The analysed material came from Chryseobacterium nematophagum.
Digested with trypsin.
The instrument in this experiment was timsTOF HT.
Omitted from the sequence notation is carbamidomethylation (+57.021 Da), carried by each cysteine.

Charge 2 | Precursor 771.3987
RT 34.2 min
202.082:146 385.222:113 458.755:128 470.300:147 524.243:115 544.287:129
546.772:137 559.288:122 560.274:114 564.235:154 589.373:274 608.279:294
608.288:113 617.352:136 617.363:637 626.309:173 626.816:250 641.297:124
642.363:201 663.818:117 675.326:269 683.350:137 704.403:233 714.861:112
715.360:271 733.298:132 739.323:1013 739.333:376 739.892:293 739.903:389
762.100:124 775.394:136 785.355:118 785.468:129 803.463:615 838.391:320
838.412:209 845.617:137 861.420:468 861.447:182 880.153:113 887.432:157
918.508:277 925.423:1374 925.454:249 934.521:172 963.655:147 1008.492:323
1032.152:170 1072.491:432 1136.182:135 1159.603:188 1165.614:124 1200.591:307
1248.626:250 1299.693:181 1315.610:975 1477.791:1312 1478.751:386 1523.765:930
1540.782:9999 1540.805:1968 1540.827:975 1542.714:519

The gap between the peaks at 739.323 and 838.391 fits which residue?
With a residue mass of 99.068, valine (V) matches the gap of 99.068.

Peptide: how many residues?
A total of 13 residues.

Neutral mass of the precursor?
1540.783 Da; that is (m/z − 1.00728) times 2.

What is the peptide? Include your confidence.
ILDKFSVMSQAM[Oxidation]R
P(correct): 98%

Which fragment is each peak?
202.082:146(unknown) 385.222:113(unknown) 458.755:128(b8-H2O²⁺) 470.300:147(b4) 524.243:115(unknown) 544.287:129(y5-CH4SO)
546.772:137(unknown) 559.288:122(unknown) 560.274:114(unknown) 564.235:154(unknown) 589.373:274(a5) 608.279:294(y5)
608.288:113(unknown) 617.352:136(unknown) 617.363:637(b5) 626.309:173(unknown) 626.816:250(unknown) 641.297:124(unknown)
642.363:201(unknown) 663.818:117(unknown) 675.326:269(b12-H2O²⁺) 683.350:137(unknown) 704.403:233(b6) 714.861:112(y12²⁺)
715.360:271(unknown) 733.298:132(unknown) 739.323:1013(y6) 739.333:376(unknown) 739.892:293(unknown) 739.903:389(unknown)
762.100:124(unknown) 775.394:136(unknown) 785.355:118(unknown) 785.468:129(b7-H2O) 803.463:615(b7) 838.391:320(y7)
838.412:209(unknown) 845.617:137(unknown) 861.420:468(y8-CH4SO) 861.447:182(unknown) 880.153:113(unknown) 887.432:157(unknown)
918.508:277(unknown) 925.423:1374(y8) 925.454:249(unknown) 934.521:172(b8) 963.655:147(unknown) 1008.492:323(y9-CH4SO)
1032.152:170(unknown) 1072.491:432(y9) 1136.182:135(unknown) 1159.603:188(unknown) 1165.614:124(unknown) 1200.591:307(y10)
1248.626:250(unknown) 1299.693:181(unknown) 1315.610:975(y11) 1477.791:1312(unknown) 1478.751:386(unknown) 1523.765:930(unknown)
1540.782:9999(unknown) 1540.805:1968(unknown) 1540.827:975(unknown) 1542.714:519(unknown)

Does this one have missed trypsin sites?
Uncut after K4; total 1.